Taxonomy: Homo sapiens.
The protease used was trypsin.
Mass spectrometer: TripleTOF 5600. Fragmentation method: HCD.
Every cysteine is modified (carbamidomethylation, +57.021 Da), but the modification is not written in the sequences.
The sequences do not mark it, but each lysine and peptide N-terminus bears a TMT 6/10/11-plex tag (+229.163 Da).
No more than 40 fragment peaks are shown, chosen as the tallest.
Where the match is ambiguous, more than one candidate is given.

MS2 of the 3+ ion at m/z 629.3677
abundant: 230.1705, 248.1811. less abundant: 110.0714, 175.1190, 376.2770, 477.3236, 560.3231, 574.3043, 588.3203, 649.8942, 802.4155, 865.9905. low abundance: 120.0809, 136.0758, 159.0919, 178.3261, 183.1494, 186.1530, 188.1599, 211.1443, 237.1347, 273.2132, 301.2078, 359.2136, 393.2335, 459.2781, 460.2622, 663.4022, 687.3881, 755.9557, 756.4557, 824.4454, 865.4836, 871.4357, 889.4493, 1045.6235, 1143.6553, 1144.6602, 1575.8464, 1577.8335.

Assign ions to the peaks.
159.0919 = W immonium; 230.1705 = whole tag; 273.2132 = a1; 301.2078 = b1; 376.2770 = y1; 459.2781 = b3; 477.3236 = y2; 560.3231 = a4; 588.3203 = b4; 649.8942 = y9 2+; 663.4022 = y3; 824.4454 = b6-NH3; 1045.6235 = y7

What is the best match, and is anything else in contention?
ATGEPRPTAIWTK - 99%

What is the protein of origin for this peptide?
Titin (TTN, Q8WZ42), residues 33802 to 33814.

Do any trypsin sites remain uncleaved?
The peptide contains none.